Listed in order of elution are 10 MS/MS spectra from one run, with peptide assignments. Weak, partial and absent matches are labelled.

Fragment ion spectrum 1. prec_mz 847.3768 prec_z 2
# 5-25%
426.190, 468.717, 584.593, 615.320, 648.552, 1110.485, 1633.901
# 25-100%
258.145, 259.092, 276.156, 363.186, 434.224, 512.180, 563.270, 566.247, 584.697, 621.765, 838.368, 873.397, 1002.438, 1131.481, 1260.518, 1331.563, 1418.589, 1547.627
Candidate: K[Lactyl]REEEEEEEASEK
Conf.: good, 90%
Error: +3.8 ppm
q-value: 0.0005
Peak labels: y3 at 363.186, b9 at 1260.518, y4 at 434.224, p-H2O^2 at 838.368, b8 at 1131.481, b12 at 1547.627, y2 at 276.156, b7 at 1002.438, b8^2 at 566.247, y2-H2O at 258.145, b10 at 1331.563, b6 at 873.397, int(EE) at 259.092, b11 at 1418.589, y5 at 563.270, b9-H2O^2 at 621.765, b4 at 615.320

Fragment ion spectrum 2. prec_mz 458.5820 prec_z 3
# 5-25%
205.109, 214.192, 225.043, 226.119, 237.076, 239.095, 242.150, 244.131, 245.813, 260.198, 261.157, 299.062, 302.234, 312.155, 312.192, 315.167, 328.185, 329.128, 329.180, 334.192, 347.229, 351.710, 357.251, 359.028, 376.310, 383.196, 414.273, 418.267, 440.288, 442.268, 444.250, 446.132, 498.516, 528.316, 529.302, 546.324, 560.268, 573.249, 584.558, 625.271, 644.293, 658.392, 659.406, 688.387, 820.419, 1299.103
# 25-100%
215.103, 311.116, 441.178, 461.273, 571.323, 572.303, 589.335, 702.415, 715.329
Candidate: KAEEDAALQAK[Lactyl]K
Conf.: fair, 65%
Could also be: KAEEDAALQAKK[Lactyl] - speculative, 10%; other - speculative, 25%
These differ only in where the modification sits.
Peak labels for the first candidate: b7 at 715.329, y4-NH3 at 529.302, y2 at 347.229, y4 at 546.324, y3 at 418.267, b6 at 644.293, b3-NH3 at 312.155, y5 at 659.406, b5 at 573.249, y4-H2O at 528.316, b3 at 329.180

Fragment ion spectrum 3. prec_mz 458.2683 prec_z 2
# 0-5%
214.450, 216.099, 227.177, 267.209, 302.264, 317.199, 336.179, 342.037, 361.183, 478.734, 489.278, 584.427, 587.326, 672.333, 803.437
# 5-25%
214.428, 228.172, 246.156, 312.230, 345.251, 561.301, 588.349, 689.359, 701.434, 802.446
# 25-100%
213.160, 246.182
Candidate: LLQK[Lactyl]DAR
Conf.: good, 90%
Error: +3.8 ppm
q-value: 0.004
Peak labels: y5 at 689.359, y2 at 246.156, y4 at 561.301, y6 at 802.446, y5-NH3 at 672.333, b2 at 227.177, y3 at 361.183, y5-H2O^2 at 336.179

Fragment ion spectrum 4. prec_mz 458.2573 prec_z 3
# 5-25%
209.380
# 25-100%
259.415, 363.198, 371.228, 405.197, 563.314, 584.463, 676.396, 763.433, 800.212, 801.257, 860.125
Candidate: ERPVQSLK[Lactyl]TSR
Conf.: tentative, 40%
Could also be: other - tentative, 60%
Peak labels: y4 at 563.314, y3 at 363.198, y6 at 763.433, y5 at 676.396

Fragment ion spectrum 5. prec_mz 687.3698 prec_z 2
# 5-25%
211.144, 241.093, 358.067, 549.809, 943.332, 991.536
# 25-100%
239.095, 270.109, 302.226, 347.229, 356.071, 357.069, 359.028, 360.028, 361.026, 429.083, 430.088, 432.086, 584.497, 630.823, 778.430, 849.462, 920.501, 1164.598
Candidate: LPGDAAASSSAVK[Lactyl]K
Conf.: fair, 70%
Could also be: LPGDAAASSSAVKK[Lactyl] - speculative, 15%; other - speculative, 15%
These differ only in where the modification sits.
Peak labels for the first candidate: y13^2 at 630.823, y2 at 347.229, int(PGD) at 270.109, y8 at 849.462, y7 at 778.430, y9 at 920.501, y10 at 991.536, b2 at 211.144

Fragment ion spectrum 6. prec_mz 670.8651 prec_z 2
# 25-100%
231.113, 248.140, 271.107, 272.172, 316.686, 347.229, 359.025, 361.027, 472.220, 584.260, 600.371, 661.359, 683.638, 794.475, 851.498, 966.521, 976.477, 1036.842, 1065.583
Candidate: QFVDGPPGPVK[Lactyl]K
Conf.: fair, 75%
Could also be: QFVDGPPGPVKK[Lactyl] - speculative, 15%
These differ only in where the modification sits.
Peak labels for the first candidate: y8 at 851.498, a2 at 248.140, y2 at 347.229, y7 at 794.475, b10-H2O at 976.477, y9 at 966.521, y10 at 1065.583, y5 at 600.371, b4-H2O at 472.220

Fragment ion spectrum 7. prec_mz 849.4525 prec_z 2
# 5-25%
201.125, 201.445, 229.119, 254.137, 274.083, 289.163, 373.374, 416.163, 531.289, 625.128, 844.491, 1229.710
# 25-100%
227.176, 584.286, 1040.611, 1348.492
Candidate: VENGQEPVIK[Lactyl]LENR with an M+1 precursor
Conf.: tentative, 40%
Could also be: other - tentative, 60%
Peak labels: y8 at 1040.611, b2 at 229.119, y6 at 844.491, y4 at 531.289, y2 at 289.163, a2 at 201.125

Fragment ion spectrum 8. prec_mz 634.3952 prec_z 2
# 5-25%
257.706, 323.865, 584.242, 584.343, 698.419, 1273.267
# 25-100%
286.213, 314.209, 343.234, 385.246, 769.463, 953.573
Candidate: K[Lactyl]LALAGIGQPVK with an M+1 precursor
Conf.: tentative, 40%
Could also be: other - tentative, 60%
Peak labels: a2 at 286.213, b3 at 385.246, y10 at 953.573, b2 at 314.209, y3 at 343.234, y8 at 769.463, y7 at 698.419

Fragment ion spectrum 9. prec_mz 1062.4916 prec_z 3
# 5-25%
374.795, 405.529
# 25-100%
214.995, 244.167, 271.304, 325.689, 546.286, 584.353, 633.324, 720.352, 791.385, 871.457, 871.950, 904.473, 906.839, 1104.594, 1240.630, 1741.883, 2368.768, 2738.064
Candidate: GPGPEGGGGGSYFSGQ[Deamidated]GSDTGASLK[Lactyl]LASSELER
Conf.: speculative, 30%
Could also be: GPGPEGGGGGSYFSGQGSDTGASLK[Lactyl]LASSELER with an M+1 precursor - speculative, 10%; other - tentative, 60%
Either deamidation, or the instrument picked a heavier isotope.
Peak labels for the first candidate: y7 at 791.385, y8 at 904.473, y6 at 720.352, y9 at 1104.594, y5 at 633.324, y4 at 546.286

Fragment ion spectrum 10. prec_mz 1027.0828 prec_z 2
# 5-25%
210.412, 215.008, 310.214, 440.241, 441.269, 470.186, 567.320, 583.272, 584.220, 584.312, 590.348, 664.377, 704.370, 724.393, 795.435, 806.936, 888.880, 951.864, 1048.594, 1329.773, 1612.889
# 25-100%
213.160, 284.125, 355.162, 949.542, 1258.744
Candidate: LVLDPGEAPLVPVYSGK[Lactyl]VK
Conf.: speculative, 35%
Could also be: other - fair, 65%
Peak labels: y8 at 949.542, int(PGEA) at 355.162, y11 at 1258.744, b2 at 213.160, int(PGE) at 284.125, y15 at 1612.889, y12 at 1329.773, y5 at 590.348, y15^2 at 806.936, b8 at 795.435, b4 at 441.269, y9 at 1048.594, b7 at 724.393, int(PLV) at 310.214

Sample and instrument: Taxon: Homo sapiens. The study asks whether the sirtuins SIRT1 and SIRT3 remove lysine lactylation (Kla) and which proteins they target. Proteins from wild-type, SIRT1 knockout and SIRT3 knockout HepG2 cells were digested, and lactylated or acetylated peptides were enriched with pan-specific antibodies and quantified. enzyme=trypsin. Recorded with HCD fragmentation (instrument: Q Exactive HF).